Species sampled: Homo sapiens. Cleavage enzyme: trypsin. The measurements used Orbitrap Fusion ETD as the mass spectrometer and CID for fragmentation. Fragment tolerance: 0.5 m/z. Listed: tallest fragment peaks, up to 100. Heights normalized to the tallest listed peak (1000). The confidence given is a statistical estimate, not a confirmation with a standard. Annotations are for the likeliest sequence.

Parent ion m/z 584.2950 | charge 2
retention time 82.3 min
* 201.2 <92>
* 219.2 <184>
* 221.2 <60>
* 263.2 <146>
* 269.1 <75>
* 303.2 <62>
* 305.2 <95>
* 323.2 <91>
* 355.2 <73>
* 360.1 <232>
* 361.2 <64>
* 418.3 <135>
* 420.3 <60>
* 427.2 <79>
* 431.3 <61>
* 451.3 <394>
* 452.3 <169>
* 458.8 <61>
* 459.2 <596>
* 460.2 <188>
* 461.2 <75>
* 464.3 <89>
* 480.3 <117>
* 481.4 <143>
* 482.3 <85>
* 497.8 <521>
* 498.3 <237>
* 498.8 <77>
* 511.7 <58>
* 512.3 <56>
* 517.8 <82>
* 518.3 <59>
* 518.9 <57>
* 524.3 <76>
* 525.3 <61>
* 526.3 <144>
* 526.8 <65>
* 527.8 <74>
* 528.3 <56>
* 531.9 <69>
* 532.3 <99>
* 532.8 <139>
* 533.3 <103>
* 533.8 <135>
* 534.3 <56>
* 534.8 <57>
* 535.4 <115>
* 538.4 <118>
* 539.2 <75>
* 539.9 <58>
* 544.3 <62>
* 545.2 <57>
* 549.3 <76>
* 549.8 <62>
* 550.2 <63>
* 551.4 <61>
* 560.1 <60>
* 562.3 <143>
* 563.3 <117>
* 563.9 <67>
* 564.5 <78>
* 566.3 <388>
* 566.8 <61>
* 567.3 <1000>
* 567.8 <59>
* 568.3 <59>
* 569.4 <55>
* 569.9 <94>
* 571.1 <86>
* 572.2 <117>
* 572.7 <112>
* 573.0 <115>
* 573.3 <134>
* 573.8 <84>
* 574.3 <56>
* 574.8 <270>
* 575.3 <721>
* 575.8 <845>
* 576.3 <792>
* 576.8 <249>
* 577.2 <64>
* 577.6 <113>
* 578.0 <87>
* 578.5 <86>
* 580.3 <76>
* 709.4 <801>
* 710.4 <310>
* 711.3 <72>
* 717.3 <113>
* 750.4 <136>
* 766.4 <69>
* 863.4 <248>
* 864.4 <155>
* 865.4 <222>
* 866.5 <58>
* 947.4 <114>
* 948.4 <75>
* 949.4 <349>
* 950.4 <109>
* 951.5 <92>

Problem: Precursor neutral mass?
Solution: Mass (neutral) 1166.575 Da, computed as (m/z − 1.00728) × 2.

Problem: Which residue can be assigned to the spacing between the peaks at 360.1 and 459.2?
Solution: gap=99.1; residue=valine (V); residue mass=99.1

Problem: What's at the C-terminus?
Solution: Lysine (K)

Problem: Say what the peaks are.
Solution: 451.3 is y1 +K(itraq8), 580.3 is y2 +E, 709.4 is y3 +E, 865.4 is y5 +GV, 497.8 is y6 2+ +E, 303.2 is b2 +(ac)-ME, 360.1 is b3 +G, 459.2 is b4 +V, 717.3 is b6 +EE, 562.3 is y2-H2O, 575.8 is precursor-H2O 2+, 361.2 is b3 13C, 460.2 is b4 13C, 710.4 is y3 13C, 866.5 is y5 13C

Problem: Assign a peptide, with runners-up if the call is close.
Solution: (ac)-MEGVEEK(itraq8)
Match confidence: near certain
Other possibilities: none

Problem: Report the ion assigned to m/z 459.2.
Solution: m/z 459.2 corresponds to b4, i.e. the first 4 residues (MEGV), charge 1+.